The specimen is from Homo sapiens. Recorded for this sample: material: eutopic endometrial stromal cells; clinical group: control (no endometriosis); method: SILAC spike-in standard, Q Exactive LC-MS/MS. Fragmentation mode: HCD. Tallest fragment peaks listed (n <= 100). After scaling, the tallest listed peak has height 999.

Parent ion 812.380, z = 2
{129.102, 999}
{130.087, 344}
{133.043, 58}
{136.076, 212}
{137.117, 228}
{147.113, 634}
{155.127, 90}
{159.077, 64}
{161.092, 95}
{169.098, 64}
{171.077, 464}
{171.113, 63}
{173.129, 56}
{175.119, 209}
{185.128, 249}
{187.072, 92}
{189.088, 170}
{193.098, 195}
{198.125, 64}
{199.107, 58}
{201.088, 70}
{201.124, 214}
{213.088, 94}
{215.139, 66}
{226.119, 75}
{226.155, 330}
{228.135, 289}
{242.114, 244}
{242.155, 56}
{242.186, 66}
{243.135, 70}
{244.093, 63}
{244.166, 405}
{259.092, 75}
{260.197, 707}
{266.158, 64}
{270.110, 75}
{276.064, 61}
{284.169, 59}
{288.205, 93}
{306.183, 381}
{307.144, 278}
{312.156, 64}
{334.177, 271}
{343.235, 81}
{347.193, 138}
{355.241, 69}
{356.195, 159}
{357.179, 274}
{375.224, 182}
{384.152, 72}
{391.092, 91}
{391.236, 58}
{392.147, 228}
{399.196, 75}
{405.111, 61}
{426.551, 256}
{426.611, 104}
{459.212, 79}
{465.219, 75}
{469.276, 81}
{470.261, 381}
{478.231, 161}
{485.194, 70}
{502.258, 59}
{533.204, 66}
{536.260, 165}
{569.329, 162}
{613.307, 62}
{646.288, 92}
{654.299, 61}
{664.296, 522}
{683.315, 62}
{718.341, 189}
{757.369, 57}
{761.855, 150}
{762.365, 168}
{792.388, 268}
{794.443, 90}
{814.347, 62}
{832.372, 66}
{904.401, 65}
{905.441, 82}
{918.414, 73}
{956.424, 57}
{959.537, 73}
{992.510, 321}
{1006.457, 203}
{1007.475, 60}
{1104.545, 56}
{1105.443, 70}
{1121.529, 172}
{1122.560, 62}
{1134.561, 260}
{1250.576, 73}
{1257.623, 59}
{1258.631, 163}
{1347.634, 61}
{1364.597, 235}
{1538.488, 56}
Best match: TSAGGEESLKC[+57.0215]EDLK
Probability correct: 0.99
Formula: C65H110N18O28S
Monoisotopic mass: 1622.7458 Da
Protein: TM2 domain-containing protein 1 (TM2D1, Q9BX74)
Peak annotations:
129.10	y1-H2O
130.09	y1-NH3
133.04	C(cam) immonium
147.11	y1
161.09	a2
171.08	b2-H2O
189.09	b2
242.11	b3-H2O
242.19	y2-H2O
244.09	internal GGE
260.20	y2
375.22	y3
405.11	internal C[+57.0215]ED
485.19	b6-H2O
533.20	internal KC[+57.0215]ED
646.29	y5-H2O
664.30	y5
718.34	y13^2
761.86	y14^2
792.39	y6
814.35	b9-H2O
832.37	b9
992.51	y8
1250.58	y10